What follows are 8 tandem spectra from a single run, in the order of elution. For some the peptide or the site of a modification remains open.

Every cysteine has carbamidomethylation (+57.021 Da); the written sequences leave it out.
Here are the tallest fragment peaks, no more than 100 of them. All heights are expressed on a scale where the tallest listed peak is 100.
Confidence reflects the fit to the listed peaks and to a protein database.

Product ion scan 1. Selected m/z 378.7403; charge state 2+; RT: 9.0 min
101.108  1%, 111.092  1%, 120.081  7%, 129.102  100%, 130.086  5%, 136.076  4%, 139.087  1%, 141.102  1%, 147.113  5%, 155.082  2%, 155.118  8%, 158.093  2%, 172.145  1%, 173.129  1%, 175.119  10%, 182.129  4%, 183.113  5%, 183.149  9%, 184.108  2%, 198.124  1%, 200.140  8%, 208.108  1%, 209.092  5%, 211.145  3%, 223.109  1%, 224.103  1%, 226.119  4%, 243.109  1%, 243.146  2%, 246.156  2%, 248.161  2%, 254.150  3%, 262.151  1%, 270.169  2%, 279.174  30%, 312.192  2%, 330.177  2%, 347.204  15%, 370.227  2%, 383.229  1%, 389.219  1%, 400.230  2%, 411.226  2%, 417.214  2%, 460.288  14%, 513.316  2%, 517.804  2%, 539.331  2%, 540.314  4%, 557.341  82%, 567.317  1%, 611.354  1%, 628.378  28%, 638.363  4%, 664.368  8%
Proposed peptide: KAPLTAR
Conf.: 99%
Monoisotopic mass: 755.4654 Da
Ion assignments: 557.341 (y5), 279.174 (y5^2), 628.378 (y6), 347.204 (y3), 460.288 (y4), 175.119 (y1), 183.149 (int. PL-CO), 200.140 (b2), 183.113 (b2-NH3), 182.129 (b2-H2O), 540.314 (y5-NH3), 211.145 (int. PL), 270.169 (y5-H2O^2), 246.156 (y2), 312.192 (int. PLT), 330.177 (y3-NH3), 158.093 (y1-NH3), 370.227 (p-NH3^2), 539.331 (y5-H2O), 101.108 (a1), 172.145 (a2), 611.354 (y6-NH3), 383.229 (int. APLT)

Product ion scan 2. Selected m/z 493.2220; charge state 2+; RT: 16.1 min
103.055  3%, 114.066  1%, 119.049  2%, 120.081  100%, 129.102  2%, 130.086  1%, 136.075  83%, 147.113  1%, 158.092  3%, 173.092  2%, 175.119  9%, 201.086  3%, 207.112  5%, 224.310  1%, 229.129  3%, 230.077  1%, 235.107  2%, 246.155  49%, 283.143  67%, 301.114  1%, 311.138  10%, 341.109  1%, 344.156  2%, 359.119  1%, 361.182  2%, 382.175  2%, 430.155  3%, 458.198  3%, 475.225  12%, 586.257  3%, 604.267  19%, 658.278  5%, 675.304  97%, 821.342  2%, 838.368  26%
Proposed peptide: FYAENDAR
Conf.: 99%
Monoisotopic mass: 984.4301 Da
Ion assignments: 120.081 (immonium F), 675.304 (y6), 136.075 (immonium Y), 283.143 (a2), 246.155 (y2), 838.368 (y7), 604.267 (y5), 475.225 (y4), 311.138 (b2), 175.119 (y1), 207.112 (int. YA-CO), 658.278 (y6-NH3), 430.155 (int. AEND), 229.129 (y2-NH3), 201.086 (int. AE), 158.092 (y1-NH3), 458.198 (y4-NH3), 586.257 (y5-H2O), 235.107 (int. YA), 173.092 (int. AE-CO), 361.182 (y3), 821.342 (y7-NH3), 382.175 (b3), 344.156 (y3-NH3), 301.114 (int. NDA), 230.077 (int. ND), 359.119 (int. END), 341.109 (int. END-H2O)

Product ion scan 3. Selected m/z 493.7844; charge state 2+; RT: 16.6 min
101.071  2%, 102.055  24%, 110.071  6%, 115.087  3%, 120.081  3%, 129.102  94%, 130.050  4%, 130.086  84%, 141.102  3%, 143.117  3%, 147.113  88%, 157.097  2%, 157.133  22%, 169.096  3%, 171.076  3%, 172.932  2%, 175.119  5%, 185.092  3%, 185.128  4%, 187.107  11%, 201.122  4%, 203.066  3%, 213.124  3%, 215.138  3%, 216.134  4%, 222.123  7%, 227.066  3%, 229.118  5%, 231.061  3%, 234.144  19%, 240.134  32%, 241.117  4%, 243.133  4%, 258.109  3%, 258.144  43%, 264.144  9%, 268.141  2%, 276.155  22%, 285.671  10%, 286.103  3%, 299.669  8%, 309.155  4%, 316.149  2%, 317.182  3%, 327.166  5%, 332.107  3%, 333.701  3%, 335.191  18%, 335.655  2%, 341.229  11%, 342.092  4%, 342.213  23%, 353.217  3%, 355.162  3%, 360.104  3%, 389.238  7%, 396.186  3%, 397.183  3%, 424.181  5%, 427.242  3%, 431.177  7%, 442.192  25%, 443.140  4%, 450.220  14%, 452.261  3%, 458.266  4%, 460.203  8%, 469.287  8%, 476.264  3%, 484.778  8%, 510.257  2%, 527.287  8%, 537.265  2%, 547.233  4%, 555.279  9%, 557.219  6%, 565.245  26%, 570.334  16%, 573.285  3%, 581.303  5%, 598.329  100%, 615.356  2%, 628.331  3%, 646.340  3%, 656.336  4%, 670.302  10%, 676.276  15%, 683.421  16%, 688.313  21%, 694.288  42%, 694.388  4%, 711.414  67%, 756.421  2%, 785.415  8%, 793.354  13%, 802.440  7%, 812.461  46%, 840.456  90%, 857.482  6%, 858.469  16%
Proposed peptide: ALRQELEK
Conf.: 99%
Monoisotopic mass: 985.5556 Da; Protein: (thale cress) hypothetical protein (At3g60810, A0A384LPW6)
Ion assignments: 598.329 (b5), 129.102 (y1-H2O), 840.456 (b7), 147.113 (y1), 130.086 (y1-NH3), 711.414 (b6), 812.461 (a7), 258.144 (y2-H2O), 102.055 (immonium E), 276.155 (y2), 157.133 (a2), 683.421 (a6), 570.334 (a5), 341.229 (b3), 785.415 (y6-NH3), 469.287 (b4), 484.778 (p-H2O^2), 299.669 (b5^2), 389.238 (y3), 802.440 (y6), 581.303 (b5-NH3), 458.266 (y7^2), 185.128 (b2), 243.133 (int. EL), 694.388 (b6-NH3), 215.138 (int. EL-CO), 452.261 (b4-NH3), 258.109 (int. QE), 628.331 (y5-H2O), 646.340 (y5), 101.071 (immonium Q)

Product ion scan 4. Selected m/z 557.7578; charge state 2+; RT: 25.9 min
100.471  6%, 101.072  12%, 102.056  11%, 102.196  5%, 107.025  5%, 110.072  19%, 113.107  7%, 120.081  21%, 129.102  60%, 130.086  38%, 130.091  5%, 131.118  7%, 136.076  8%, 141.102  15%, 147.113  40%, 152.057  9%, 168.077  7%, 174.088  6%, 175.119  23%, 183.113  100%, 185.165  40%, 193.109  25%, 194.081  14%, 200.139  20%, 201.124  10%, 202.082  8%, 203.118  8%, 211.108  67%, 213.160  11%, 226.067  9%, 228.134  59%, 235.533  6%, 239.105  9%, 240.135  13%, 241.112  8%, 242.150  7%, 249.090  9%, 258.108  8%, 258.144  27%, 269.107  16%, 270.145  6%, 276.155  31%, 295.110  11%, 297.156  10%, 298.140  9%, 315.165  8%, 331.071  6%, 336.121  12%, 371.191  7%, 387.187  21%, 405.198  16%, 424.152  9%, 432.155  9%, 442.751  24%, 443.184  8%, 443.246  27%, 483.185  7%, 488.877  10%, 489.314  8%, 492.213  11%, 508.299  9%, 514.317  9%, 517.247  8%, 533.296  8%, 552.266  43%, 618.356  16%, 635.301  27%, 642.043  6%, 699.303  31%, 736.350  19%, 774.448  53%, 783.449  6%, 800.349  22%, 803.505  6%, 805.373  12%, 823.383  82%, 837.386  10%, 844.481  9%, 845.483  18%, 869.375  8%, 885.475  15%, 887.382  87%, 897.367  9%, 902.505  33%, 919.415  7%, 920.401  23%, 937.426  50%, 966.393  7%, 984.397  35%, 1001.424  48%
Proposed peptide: LNSTM(ox)FEEK
Conf.: 99%
Monoisotopic mass: 1113.5012 Da
Ion assignments: 887.382 (y7), 823.383 (y7-CH4SO), 211.108 (b2-NH3), 129.102 (y1-H2O), 228.134 (b2), 937.426 (y8-CH4SO), 1001.424 (y8), 552.266 (y4), 147.113 (y1), 130.086 (y1-NH3), 984.397 (y8-NH3), 699.303 (y5), 276.155 (y2), 635.301 (y5-CH4SO), 258.144 (y2-H2O), 800.349 (y6), 387.187 (y3-H2O), 120.081 (immonium F), 200.139 (a2), 736.350 (y6-CH4SO), 405.198 (y3), 336.121 (int. STM(ox)), 492.213 (y8-H2O^2), 102.056 (immonium E), 297.156 (b3-H2O), 424.152 (int. M(ox)FE), 298.140 (b3-NH3), 869.375 (y7-H2O), 315.165 (b3)

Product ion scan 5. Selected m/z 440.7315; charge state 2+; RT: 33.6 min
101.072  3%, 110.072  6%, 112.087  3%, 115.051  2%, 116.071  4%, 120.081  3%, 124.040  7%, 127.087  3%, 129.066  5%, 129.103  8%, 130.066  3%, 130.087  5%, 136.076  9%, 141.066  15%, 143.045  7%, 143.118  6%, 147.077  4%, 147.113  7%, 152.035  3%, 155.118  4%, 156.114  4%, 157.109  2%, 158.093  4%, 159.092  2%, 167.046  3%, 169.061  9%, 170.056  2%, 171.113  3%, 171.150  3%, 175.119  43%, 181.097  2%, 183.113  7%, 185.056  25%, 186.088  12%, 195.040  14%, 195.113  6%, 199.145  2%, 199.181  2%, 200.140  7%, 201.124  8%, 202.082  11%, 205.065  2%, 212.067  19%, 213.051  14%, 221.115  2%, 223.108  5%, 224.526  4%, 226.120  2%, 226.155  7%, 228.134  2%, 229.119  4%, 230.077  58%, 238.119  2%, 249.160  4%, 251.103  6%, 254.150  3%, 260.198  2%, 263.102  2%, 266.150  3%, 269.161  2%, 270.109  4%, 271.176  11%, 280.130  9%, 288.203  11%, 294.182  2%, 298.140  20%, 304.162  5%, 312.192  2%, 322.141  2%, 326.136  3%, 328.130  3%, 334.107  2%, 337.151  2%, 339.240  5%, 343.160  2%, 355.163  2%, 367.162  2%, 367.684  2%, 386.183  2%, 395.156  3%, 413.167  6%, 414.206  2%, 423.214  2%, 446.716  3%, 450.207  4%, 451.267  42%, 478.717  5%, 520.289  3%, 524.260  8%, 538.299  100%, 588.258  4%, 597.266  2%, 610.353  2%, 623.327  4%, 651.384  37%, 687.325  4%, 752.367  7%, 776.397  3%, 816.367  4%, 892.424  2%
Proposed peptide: DNISYIR
Conf.: 99%
Monoisotopic mass: 879.4450 Da
Ion assignments: 538.299 (y4), 230.077 (b2), 175.119 (y1), 451.267 (y3), 651.384 (y5), 212.067 (b2-H2O), 213.051 (b2-NH3), 288.203 (y2), 271.176 (y2-NH3), 202.082 (a2), 136.076 (immonium Y), 201.124 (int. IS), 200.140 (int. NI-CO), 183.113 (int. IS-H2O), 251.103 (int. SY), 413.167 (b4-NH3), 223.108 (int. SY-CO), 158.093 (y1-NH3), 520.289 (y4-H2O), 112.087 (immonium R-NH3), 326.136 (b3-NH3), 343.160 (b3), 157.109 (y1-H2O), 228.134 (int. NI)

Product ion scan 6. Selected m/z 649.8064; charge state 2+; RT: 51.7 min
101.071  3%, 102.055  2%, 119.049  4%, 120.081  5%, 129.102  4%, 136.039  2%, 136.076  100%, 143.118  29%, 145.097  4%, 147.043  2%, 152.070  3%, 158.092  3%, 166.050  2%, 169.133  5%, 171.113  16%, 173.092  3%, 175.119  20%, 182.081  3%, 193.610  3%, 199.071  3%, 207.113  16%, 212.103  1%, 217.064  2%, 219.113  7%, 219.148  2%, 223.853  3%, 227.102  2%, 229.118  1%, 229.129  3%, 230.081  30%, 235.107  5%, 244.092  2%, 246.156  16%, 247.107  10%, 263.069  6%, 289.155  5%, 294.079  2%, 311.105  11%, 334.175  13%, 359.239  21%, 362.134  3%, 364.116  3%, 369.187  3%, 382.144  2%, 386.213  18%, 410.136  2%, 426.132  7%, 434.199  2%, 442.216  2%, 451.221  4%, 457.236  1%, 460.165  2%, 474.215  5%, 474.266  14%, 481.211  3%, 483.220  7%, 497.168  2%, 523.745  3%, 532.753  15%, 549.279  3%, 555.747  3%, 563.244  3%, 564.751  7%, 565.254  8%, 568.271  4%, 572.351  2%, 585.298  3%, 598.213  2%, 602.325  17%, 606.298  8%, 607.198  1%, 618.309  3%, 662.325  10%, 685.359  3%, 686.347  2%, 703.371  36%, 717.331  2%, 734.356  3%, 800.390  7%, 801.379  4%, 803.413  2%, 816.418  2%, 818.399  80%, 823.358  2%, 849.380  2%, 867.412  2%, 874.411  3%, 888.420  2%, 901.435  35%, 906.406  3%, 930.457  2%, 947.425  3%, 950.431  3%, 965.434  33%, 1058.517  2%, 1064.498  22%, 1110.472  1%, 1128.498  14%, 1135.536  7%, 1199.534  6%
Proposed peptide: VAYM(ox)DTQDIAR
Conf.: 99%
Monoisotopic mass: 1297.5973 Da
Ion assignments: 136.076 (immonium Y), 818.399 (y7), 703.371 (y6), 901.435 (y8-CH4SO), 965.434 (y8), 143.118 (a2), 1064.498 (y9-CH4SO), 359.239 (y3), 175.119 (y1), 602.325 (y5), 207.113 (int. AY-CO), 171.113 (b2), 246.156 (y2), 532.753 (y9-CH4SO^2), 474.266 (y4), 1128.498 (y9), 334.175 (b3), 311.105 (int. YM(ox)), 565.254 (y9^2 13C), 800.390 (y7-H2O), 426.132 (int. YM(ox)D), 1135.536 (y10-CH4SO), 483.220 (y8^2), 564.751 (y9^2), 1199.534 (y10), 263.069 (int. M(ox)D), 235.107 (int. AY), 474.215 (y8-H2O^2), 801.379 (y7-NH3), 451.221 (y8-CH4SO^2), 229.129 (y2-NH3), 585.298 (y5-NH3), 947.425 (y8-H2O), 158.092 (y1-NH3), 685.359 (y6-H2O), 555.747 (y9-H2O^2), 101.071 (immonium Q), 481.211 (b4), 364.116 (int. M(ox)DT), 686.347 (y6-NH3), 382.144 (int. AYM(ox)), 497.168 (int. AYM(ox)D), 460.165 (int. DTQD), 244.092 (int. QD), 229.118 (int. DI), 457.236 (y4-NH3)

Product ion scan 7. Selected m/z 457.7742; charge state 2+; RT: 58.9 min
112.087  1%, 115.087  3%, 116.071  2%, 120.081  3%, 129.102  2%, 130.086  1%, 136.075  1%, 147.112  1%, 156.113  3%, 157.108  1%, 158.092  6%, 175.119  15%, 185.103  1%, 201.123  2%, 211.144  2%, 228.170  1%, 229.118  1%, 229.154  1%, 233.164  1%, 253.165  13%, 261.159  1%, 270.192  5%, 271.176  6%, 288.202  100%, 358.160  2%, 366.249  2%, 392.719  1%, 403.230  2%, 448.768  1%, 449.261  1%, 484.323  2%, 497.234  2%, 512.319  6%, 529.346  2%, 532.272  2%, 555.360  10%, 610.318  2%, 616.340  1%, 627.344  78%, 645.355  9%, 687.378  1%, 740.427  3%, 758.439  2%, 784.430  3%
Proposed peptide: RLLEDLR
Conf.: 99%
Monoisotopic mass: 913.5345 Da
Ion assignments: 288.202 (y2), 627.344 (b5), 175.119 (y1), 253.165 (b2-NH3), 645.355 (y5), 158.092 (y1-NH3), 512.319 (b4), 271.176 (y2-NH3), 270.192 (b2), 740.427 (b6), 758.439 (y6), 201.123 (int. DL-CO), 610.318 (b5-NH3), 484.323 (a4), 358.160 (int. LED), 366.249 (b3-NH3), 532.272 (y4), 403.230 (y3), 112.087 (immonium R-NH3), 449.261 (p-NH3^2), 448.768 (p-H2O^2), 157.108 (y1-H2O), 229.118 (int. DL)

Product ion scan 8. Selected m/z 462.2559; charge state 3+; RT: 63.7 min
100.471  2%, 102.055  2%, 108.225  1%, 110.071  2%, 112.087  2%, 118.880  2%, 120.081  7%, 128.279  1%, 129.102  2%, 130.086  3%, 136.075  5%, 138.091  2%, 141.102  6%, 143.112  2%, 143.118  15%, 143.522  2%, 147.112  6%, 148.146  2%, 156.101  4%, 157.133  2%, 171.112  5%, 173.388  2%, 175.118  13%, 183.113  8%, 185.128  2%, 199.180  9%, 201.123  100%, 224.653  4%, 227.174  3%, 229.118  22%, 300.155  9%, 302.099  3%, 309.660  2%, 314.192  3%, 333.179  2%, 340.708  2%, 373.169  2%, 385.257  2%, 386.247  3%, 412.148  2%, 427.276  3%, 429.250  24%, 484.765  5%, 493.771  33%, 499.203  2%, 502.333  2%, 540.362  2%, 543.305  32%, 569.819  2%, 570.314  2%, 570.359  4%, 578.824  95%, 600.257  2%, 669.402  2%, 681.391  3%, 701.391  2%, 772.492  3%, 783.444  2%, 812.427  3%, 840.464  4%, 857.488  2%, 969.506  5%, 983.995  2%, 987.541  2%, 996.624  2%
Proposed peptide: no confident match

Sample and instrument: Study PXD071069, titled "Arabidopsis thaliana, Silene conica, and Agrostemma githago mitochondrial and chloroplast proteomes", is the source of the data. Recorded for this sample: organism: Arabidopsis thaliana; strain: Col-0; material: purified chloroplasts from rosette leaves; time: about 9 weeks after sowing; medium: potting mix, short day (10 h light); extract: PreOmics iST lysis, S-trap tryptic digest. Digestion of the proteins employed trypsin. The measurements used Q Exactive HF as the mass spectrometer and HCD for fragmentation.